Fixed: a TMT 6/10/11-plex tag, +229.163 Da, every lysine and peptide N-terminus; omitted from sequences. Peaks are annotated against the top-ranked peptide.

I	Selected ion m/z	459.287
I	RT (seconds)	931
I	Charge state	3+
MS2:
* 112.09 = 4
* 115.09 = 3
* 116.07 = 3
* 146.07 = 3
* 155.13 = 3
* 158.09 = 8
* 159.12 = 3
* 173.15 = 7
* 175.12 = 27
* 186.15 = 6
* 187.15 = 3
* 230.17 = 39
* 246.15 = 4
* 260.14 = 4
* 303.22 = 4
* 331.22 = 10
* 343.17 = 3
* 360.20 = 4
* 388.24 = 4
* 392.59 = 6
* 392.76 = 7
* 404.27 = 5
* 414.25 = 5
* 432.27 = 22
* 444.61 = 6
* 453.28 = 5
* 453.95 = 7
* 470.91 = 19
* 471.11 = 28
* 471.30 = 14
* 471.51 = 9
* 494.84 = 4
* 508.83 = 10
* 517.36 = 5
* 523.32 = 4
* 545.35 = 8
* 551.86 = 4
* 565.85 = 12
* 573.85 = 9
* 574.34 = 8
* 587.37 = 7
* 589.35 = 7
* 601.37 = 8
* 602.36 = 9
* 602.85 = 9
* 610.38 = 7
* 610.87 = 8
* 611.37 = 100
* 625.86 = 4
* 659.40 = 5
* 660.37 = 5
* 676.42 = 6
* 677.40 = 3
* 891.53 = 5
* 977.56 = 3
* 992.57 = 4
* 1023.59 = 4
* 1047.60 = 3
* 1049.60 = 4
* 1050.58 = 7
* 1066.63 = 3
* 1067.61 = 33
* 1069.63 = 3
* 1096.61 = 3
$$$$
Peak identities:
y1 +R	175.12
y2 +A	246.15
y3 +N	360.20
y7++	523.32
b1 +T	331.22
b2 +T	432.27
b3 +I	545.35
b4 +N	659.40
b5++ +K	508.83
b6++ +N	565.85
b7++ +A	601.37
y1-NH3	158.09
y3-NH3	343.17
b2-H2O	414.25
a1	303.22
a2	404.27
a3	517.36
immonium R-NH3	112.09
cleaved tag	230.17
Call: TTINKNAR
Conf.: confident
Formula: C53[13C]8H108N16[15N]2O17
Theoretical neutral mass: 1374.8349 Da
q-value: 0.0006
Measured neutral mass: 1374.839 Da
Residues whose order the peaks leave open: none

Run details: Species listed for the study: Homo sapiens and Rattus norvegicus. Proteolytic enzyme: Arg-C. MS instrument: Orbitrap Fusion Lumos | fragmentation: HCD.